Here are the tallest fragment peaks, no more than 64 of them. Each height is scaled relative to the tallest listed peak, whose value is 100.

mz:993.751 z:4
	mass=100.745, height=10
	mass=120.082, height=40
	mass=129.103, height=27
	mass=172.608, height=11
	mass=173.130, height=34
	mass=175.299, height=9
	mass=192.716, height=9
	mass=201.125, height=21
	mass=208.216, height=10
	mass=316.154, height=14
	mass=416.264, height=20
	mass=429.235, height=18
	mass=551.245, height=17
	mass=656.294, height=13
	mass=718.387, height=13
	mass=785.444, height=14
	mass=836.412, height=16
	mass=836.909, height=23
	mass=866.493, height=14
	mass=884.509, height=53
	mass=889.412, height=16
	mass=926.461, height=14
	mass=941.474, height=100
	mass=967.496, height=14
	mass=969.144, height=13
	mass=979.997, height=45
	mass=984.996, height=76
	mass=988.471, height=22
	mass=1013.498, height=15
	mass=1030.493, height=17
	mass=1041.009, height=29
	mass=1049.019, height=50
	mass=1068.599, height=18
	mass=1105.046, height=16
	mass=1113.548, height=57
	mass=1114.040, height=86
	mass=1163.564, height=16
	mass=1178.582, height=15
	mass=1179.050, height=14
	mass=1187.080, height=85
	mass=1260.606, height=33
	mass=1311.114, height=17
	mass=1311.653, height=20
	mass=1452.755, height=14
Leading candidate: TVDILKDVPSPDATFFEQSPITVDEFETYRDLAGR
Reliability: very likely, 90%
Modifications: none | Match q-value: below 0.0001 | Protein: ABC transporter ATP-binding protein (C3Y92_01065, A0A4V0YQD3) | Protein positions: 581-615 | Precursor neutral mass: 3970.975 Da | Stretches of unproven order: T1-V2, L5-D7, P9-S10, P11-A13, P20-I21, T22-D31, L32-R35
Peak identities: F immonium 120.082 | a2+ 173.130 | b2+ 201.125 | b3+ 316.154 | y4+ 416.264 | b4+ 429.235 | b7+ 785.444 | y14++ 836.412 | y14++ 13C 836.909 | b8-H2O+ 866.493 | b8+ 884.509 | y16++ 941.474 | y17++ 984.996 | y18++ 1049.019 | b10+ 1068.599 | y19-NH3++ 1105.046 | y19++ 1113.548 | y19++ 13C 1114.040 | y20-NH3++ 1178.582 | y20++ 1187.080 | y21++ 1260.606 | y22++ 1311.114 | b14+ 1452.755

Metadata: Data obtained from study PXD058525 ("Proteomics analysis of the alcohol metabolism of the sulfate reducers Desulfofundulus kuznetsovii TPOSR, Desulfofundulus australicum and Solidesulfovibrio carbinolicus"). Proteins were digested with trypsin. Tandem mass spectra were obtained on Orbitrap Exploris 480 by means of HCD fragmentation.